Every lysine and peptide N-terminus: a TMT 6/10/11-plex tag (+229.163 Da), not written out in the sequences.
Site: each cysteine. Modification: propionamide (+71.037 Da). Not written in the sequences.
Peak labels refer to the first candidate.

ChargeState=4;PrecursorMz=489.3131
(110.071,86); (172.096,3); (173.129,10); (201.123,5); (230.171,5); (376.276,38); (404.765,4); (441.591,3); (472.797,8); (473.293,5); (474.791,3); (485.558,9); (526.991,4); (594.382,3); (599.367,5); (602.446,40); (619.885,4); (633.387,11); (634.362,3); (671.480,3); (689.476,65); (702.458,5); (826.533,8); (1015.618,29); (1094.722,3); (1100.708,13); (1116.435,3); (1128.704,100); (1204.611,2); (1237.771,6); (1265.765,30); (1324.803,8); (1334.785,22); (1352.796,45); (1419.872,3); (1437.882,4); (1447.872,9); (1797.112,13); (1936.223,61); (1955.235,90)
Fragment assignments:
y1	376.276
y3	602.446
y4	689.476
y5	826.533
b2	702.458
b4 2+	472.797
b5	1015.618
b6	1128.704
b7	1265.765
b7 2+	633.387
b8	1352.796
b10 3+	526.991
y5-H2O 2+	404.765
b8-H2O	1334.785
b9-H2O	1447.872
a6	1100.708
a7	1237.771
a8	1324.803
int(SL-CO)	173.129
int(SL)	201.123
immonium H	110.071
tag ion	230.171
Peptide call: KDLEALHSLLK 99%
Mods: only the fixed ones
Error: +0.1 ppm
Explained intensity: 72%
Taxon: Mus musculus
Observed mass: 1953.223 Da
Order not shown by the fragments: K1-D2, L3-E4

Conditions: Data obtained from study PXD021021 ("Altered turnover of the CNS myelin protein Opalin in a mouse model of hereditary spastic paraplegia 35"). The sample analysed here came from Mus musculus. Recorded for this sample: material: brain myelin; mixed conditions: wild type and FA2H knockout at 6, 13 and 17 months. The sample was digested using trypsin. Instrument | LTQ Orbitrap Velos. Fragment peaks have been charge-reduced to 1+ wherever their charge could be determined.